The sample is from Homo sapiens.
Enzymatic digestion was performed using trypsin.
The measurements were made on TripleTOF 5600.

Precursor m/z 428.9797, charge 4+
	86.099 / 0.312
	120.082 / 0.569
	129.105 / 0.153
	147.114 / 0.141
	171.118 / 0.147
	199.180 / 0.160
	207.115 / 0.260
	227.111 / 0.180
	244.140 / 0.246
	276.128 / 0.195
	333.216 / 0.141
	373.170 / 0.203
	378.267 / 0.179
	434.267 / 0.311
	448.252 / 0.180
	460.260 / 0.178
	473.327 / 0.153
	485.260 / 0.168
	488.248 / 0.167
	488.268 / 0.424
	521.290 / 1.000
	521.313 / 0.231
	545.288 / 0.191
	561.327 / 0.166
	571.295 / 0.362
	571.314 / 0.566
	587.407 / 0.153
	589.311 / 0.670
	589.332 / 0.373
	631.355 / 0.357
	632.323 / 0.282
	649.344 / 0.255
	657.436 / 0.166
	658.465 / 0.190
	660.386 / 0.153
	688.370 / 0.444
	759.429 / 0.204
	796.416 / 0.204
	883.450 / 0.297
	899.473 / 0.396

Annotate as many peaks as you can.
imm F 120.082 | y1 147.114 | b2-NH3 227.111 | b2 244.140 | y3 333.216 | y4 434.267 | b4 488.268 | y5 521.290 | b5-H2O 571.295 | b5 589.311 | y6-NH3 632.323 | y6 649.344 | a6 660.386 | b6 688.370 | b7 759.429 | y7 796.416 | y8 883.450 | b9-H2O 899.473

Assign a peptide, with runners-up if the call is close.
SRPFTVAASFQSTSVK
Estimated probability: 0.99
Other possibilities: -

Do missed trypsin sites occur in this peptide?
Zero missed sites.

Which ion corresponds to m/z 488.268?
m/z 488.268, ion b4, the first 4 residues (SRPF), charge 1+.

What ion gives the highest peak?
For m/z 521.290, the assignment is y5: the last 5 residues (STSVK), charge 1+.